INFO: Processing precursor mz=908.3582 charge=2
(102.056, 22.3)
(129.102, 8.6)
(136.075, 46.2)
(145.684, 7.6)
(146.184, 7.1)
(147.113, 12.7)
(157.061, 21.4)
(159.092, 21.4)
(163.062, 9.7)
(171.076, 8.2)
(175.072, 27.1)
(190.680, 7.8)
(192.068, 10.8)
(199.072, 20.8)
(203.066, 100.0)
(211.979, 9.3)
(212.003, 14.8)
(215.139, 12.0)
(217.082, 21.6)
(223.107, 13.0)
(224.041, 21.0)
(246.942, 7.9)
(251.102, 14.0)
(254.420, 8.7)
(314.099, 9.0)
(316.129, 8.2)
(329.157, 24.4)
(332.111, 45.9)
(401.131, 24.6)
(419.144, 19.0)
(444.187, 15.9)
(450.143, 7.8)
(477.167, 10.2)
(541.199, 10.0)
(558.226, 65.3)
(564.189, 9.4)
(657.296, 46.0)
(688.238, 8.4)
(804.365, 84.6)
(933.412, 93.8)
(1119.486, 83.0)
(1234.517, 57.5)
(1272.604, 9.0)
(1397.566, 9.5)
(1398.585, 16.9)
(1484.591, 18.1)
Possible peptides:
1) SDESYDWEFVNDN[-17.0265]GR	70%
Explained peaks: 329.157 is y3 | 444.187 is y4 | 558.226 is y5 | 657.296 is y6 | 804.365 is y7 | 933.412 is y8 | 1119.486 is y9 | 1234.517 is y10 | 1397.566 is y11 | 1484.591 is y12 | 203.066 is b2 | 332.111 is b3 | 419.144 is b4 | 541.199 is y5-NH3 | 314.099 is b3-H2O | 401.131 is b4-H2O | 564.189 is b5-H2O | 175.072 is a2 | 199.072 is int. ES-H2O | 217.082 is int. ES | 223.107 is int. SY-CO | 251.102 is int. SY | 316.129 is int. WE | 102.056 is Imm-E | 136.075 is Imm-Y | 159.092 is Imm-W

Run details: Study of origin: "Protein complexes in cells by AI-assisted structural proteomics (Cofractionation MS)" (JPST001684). The sample comes from Bacillus subtilis subsp. subtilis str. 168. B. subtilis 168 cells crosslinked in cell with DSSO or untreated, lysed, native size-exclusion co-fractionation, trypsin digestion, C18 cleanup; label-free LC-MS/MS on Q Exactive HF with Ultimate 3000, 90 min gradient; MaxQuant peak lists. Conditions of this sample: strain: 168. The protein sample was treated with trypsin for digestion.